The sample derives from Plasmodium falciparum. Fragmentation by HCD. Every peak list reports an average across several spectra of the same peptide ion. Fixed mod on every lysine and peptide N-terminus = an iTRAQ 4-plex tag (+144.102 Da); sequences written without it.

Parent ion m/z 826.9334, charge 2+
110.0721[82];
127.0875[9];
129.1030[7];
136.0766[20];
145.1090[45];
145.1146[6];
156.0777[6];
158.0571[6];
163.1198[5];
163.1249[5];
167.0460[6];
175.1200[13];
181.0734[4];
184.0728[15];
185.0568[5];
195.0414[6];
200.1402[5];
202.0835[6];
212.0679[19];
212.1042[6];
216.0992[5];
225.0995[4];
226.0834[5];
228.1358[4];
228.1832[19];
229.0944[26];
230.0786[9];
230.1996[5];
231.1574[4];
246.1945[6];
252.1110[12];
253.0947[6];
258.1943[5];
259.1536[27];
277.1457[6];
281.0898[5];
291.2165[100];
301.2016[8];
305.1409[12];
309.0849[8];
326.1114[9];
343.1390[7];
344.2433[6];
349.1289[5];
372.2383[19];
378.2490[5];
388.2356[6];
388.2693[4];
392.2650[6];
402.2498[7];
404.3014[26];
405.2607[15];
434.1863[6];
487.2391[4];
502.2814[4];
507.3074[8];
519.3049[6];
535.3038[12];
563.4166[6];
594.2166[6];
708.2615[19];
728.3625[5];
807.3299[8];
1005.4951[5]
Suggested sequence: NIYISNGNNNNK
Estimated probability: 99%
Chemical formula: C64[13C]6H113N21[15N]2O23
Explained intensity: 38%
Matched peaks: 136.0766 imm(Y), 145.1090 whole tag, 231.1574 a1, 259.1536 b1, 291.2165 y1, 343.1390 int. NNN, 344.2433 a2, 372.2383 b2, 388.2356 y2-NH3, 405.2607 y2, 502.2814 y3-NH3, 507.3074 a3, 519.3049 y3, 535.3038 b3, 1005.4951 y8